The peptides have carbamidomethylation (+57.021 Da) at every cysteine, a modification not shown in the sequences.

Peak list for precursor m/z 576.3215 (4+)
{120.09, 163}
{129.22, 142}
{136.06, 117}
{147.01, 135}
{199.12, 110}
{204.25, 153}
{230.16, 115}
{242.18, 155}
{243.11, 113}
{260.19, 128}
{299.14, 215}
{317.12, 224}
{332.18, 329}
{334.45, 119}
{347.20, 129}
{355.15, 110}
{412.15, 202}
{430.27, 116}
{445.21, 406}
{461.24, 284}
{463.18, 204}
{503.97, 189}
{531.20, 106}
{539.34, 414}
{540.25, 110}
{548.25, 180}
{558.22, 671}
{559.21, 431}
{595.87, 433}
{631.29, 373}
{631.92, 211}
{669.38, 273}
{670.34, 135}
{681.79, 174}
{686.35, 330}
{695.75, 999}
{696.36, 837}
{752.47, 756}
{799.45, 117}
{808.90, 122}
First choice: RTYDIYHGALAELIQLLGAGK
Estimated confidence: almost certain
Mods: none
Theoretical neutral mass: 2301.2481 Da
Precursor error: +3.8 ppm
Explained intensity: 56%
Bond coverage: 10 of 20
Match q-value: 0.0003
Residues the ladder does not order: R1-G8, A11-E12, G18-G20
Assigned peaks:
ion	m/z
Y immonium	136.06
y1	147.01
a2	230.16
y4	332.18
y5	445.21
b8^2	503.97
b9^2	539.34
y6	558.22
b10^2	595.87
b11^2 or b5-H2O	631.29
y7-NH3	669.38
y7-NH3 M+1	670.34
y7	686.35
b12^2	695.75
b13^2	752.47
y8	799.45
b14^2	808.90

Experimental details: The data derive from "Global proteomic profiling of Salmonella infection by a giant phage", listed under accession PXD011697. The sample comes from Salmonella phage SPN3US. Cells pelleted, boiled in SDS buffer, separated on 12% SDS-PAGE, each lane cut into six slices, reduced (TCEP), alkylated (iodoacetamide), trypsin digested in gel; HPLC-ESI-MS/MS on Orbitrap Fusion Lumos. Recorded for this sample: material: cells; medium: M9CA medium with glucose. The enzyme used for digestion was trypsin. The spectra were recorded on Orbitrap Fusion Lumos. Low-resolution MS/MS; allow 0.5 m/z on fragment masses.